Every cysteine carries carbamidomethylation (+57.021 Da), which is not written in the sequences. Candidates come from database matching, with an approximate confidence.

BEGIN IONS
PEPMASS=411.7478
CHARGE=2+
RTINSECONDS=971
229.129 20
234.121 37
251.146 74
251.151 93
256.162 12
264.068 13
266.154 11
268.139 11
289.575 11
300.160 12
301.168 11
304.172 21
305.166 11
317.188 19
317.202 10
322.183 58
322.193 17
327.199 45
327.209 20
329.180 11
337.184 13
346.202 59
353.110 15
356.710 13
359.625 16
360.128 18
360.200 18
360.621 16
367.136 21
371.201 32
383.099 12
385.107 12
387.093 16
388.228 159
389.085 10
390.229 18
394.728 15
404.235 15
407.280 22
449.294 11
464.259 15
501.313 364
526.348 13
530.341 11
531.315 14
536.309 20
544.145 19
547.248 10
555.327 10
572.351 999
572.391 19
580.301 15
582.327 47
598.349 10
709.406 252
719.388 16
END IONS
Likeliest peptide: IHAIAAAR
How sure: 99%
Molecular formula: C36H63N13O9; Error: -7.4 ppm; Matched intensity: 73%; Bonds covered: 5 of 7; Termini: one end was not made by the enzyme
Assigned peaks: 229.129 -> y2-NH3; 251.151 -> b2; 256.162 -> internal AIA; 300.160 -> y3-NH3; 304.172 -> b3-H2O; 317.188 -> y3; 322.183 -> b3; 327.199 -> internal AIAA; 371.201 -> y4-NH3; 388.228 -> y4; 501.313 -> y5; 555.327 -> y6-NH3; 572.351 -> y6; 709.406 -> y7

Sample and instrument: The origin of the sample is Caulobacter vibrioides NA1000. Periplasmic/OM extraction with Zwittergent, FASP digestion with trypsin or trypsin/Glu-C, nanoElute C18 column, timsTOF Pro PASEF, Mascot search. The protease used was trypsin. The data come from timsTOF Pro.